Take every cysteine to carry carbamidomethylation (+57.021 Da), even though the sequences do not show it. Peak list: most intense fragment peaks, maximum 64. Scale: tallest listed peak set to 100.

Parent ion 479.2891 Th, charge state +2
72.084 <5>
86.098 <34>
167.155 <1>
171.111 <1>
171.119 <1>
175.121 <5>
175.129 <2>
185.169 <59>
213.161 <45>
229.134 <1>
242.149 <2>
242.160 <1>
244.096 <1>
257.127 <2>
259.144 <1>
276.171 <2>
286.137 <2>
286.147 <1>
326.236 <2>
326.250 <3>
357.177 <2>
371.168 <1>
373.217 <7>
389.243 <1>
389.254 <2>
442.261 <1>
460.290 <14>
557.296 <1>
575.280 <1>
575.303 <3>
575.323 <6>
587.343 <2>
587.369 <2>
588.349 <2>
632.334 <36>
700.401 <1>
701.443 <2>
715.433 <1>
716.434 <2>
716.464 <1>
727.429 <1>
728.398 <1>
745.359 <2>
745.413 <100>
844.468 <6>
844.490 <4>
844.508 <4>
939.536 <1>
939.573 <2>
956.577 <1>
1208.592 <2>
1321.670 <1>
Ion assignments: {"y1 +R": 175.121, "y2 +T": 276.171, "y3 +L": 389.254, "y4 +A": 460.290, "y5 +D": 575.323, "y6 +G": 632.334, "y7 +L": 745.413, "y7(2+)": 373.217, "y8 +V": 844.490, "b2 +LV": 213.161, "b3 +L": 326.250, "y2-17": 259.144, "y5-18": 557.296, "y7-18": 727.429, "y7-17": 728.398, "a2": 185.169, "GDA internal": 244.096, "LGDA internal": 357.177, "V immonium": 72.084, "L/I immonium": 86.098}
Top hit: LVLGDALTR
Confidence: near certain, 99%
Chemical formula: C42H76N12O13
Theoretical neutral mass: 956.5655 Da
Precursor error: -1.9 ppm
Stretches of unproven order: none

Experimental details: Sample from Streptomyces globisporus. For digestion, trypsin was used. Measured on TripleTOF 5600.